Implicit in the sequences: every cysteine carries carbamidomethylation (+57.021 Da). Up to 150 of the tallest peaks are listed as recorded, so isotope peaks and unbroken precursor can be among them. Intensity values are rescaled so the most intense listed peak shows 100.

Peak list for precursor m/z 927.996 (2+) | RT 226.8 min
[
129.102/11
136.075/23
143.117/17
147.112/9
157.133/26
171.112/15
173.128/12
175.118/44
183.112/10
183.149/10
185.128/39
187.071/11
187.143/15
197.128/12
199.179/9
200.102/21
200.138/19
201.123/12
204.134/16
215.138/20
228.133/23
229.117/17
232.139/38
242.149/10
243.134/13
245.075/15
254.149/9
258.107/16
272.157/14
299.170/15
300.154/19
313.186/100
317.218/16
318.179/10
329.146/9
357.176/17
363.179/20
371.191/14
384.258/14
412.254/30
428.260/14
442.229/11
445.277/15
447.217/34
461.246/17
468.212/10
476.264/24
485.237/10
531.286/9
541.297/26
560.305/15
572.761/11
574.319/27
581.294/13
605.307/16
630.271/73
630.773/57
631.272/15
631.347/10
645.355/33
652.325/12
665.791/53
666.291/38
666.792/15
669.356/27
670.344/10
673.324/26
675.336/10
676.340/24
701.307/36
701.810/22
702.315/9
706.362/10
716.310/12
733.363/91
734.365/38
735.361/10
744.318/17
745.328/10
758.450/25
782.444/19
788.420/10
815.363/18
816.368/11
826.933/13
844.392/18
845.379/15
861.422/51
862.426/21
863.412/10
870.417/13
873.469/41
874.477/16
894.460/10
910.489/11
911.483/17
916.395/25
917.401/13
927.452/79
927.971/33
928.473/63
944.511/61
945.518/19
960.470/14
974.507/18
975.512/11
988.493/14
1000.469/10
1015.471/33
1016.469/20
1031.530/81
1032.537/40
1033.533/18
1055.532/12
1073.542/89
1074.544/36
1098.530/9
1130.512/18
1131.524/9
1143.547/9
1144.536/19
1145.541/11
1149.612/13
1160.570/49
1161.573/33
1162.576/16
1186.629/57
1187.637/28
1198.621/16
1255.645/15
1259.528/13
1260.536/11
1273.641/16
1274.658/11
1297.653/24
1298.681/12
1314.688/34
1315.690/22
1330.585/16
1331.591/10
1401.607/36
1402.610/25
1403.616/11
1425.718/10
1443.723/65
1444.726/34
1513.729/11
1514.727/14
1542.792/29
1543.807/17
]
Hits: unidentified
Observed mass: 1853.977 Da

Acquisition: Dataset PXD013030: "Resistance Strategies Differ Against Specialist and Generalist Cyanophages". Cleavage enzyme: trypsin. Spectra were acquired by HCD fragmentation; the instrument was Q Exactive.